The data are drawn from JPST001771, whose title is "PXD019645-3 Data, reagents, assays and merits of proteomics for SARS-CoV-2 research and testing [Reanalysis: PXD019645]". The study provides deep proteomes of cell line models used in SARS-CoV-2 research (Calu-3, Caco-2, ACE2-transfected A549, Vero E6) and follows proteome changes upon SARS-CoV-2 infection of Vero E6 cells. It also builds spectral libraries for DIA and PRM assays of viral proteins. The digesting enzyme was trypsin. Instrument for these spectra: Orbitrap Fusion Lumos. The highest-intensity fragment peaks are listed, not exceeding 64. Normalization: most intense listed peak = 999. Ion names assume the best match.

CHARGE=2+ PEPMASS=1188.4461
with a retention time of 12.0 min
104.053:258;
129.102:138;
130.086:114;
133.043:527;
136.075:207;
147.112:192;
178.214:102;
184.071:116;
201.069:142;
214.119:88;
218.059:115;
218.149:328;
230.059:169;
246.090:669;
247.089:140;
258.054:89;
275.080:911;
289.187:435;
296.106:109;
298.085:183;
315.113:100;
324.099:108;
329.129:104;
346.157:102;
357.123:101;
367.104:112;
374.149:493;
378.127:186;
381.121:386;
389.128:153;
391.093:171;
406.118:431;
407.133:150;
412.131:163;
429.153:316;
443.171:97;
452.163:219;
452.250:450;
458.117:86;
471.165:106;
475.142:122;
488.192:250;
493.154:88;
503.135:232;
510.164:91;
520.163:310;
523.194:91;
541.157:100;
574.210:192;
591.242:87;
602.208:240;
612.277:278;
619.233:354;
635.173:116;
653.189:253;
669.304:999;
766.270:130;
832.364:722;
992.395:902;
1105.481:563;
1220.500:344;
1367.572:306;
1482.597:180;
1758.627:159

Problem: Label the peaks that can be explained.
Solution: 104.05 imm. M, 129.10 y1-H2O, 130.09 y1-NH3, 133.04 imm. C(cam), 136.08 imm. Y, 147.11 y1, 214.12 internal NV, 218.06 internal GC[Carbamidomethyl], 218.15 y2, 246.09 b2, 275.08 internal NC[Carbamidomethyl], 289.19 y3, 296.11 internal C[Carbamidomethyl]Y-CO, 324.10 internal C[Carbamidomethyl]Y, 374.15 internal C[Carbamidomethyl]NV, 378.13 a3, 381.12 internal C[Carbamidomethyl]YG, 391.09 internal C[Carbamidomethyl]DD, 406.12 b3, 452.25 y4, 488.19 internal NC[Carbamidomethyl]NV, 493.15 internal DDFD, 503.14 b4-NH3, 520.16 b4, 602.21 b5-NH3, 612.28 y5, 619.23 b5, 669.30 y6, 832.36 y7, 992.40 y8, 1105.48 y9, 1220.50 y10, 1367.57 y11, 1482.60 y12

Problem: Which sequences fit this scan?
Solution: MNC[Carbamidomethyl]NVC[Carbamidomethyl]DDFDLC[Carbamidomethyl]YGC[Carbamidomethyl]YAAK - 99%

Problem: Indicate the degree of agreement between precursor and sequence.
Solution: Error -0.4 ppm vs. calculated m/z 1188.4465.

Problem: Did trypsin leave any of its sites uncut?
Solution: Count: 0.

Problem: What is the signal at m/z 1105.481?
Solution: Assignment for m/z 1105.481: y9, i.e. the last 9 residues (LCYGCYAAK), charge 1+.

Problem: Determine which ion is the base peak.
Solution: It is y6 at m/z 669.304: the last 6 residues (GCYAAK), charge 1+.